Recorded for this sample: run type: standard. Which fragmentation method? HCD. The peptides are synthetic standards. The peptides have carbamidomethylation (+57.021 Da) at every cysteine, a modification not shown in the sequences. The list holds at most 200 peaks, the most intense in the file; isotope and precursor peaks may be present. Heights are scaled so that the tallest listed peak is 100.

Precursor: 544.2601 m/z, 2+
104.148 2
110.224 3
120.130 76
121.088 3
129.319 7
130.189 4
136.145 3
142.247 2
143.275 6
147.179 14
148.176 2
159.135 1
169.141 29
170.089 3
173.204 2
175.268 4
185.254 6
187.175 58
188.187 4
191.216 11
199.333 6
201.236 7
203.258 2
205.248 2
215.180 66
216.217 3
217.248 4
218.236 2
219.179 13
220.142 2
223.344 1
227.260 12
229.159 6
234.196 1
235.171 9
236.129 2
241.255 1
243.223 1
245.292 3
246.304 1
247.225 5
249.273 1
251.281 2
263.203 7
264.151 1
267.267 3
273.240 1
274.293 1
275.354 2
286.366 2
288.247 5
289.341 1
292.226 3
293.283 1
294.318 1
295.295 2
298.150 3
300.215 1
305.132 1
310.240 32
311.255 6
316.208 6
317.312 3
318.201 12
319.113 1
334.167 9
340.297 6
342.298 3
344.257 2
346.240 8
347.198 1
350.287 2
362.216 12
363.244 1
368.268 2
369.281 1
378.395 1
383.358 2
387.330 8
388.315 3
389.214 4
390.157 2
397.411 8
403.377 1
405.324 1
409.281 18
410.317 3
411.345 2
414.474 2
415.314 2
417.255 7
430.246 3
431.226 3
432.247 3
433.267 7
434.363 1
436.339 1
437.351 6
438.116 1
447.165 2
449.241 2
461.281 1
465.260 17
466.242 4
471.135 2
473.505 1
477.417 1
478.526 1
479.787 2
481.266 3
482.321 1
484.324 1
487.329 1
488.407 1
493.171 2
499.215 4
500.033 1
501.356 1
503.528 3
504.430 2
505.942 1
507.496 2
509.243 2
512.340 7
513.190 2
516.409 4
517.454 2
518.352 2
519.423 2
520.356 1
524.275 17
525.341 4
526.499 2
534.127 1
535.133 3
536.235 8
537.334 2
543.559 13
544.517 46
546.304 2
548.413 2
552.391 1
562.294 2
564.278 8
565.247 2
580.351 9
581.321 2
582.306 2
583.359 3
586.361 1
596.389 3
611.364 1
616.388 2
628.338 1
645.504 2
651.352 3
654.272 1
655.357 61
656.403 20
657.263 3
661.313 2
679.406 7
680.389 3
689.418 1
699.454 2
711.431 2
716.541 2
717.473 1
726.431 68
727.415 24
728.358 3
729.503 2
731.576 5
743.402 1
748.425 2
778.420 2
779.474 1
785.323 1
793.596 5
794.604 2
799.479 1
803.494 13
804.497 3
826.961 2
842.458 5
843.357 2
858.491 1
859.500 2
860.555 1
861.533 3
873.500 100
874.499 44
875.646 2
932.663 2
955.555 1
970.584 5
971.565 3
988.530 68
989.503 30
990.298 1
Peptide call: VDFAMDVYK - 60%
Measured neutral mass: 1086.506 Da
Assigned peaks: 524.275 (y4)